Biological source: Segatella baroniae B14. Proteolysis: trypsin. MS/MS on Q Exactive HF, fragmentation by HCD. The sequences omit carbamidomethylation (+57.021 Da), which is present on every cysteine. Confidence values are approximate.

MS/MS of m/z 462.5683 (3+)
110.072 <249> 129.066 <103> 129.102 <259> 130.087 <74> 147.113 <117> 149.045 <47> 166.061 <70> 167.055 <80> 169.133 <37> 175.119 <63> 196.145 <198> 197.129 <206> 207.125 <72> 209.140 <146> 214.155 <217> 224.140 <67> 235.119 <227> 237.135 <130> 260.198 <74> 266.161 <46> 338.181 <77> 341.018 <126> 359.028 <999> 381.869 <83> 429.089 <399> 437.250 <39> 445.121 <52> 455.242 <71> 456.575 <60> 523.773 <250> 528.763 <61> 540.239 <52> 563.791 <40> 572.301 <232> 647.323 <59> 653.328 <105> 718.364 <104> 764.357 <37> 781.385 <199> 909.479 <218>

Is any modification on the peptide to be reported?
No, none to report.

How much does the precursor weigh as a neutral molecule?
Applying (m/z − 1.00728) × 3 yields 1384.683 Da.

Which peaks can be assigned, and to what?
147.113 (y1); 260.198 (y2); 647.323 (y5); 718.364 (y6); 237.135 (b2); 338.181 (b3); 540.239 (b5); 129.102 (y1-18); 130.087 (y1-17); 209.140 (a2); 110.072 (immonium H)

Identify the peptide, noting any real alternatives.
1. HVTSDKAEEELK (prob. 0.99)
Likely interfering peptide: QIPHKQESVYR (3+), giving 175.119 (y1); 437.250 (y3); 653.328 (y5); 781.385 (y6); 909.479 (y7)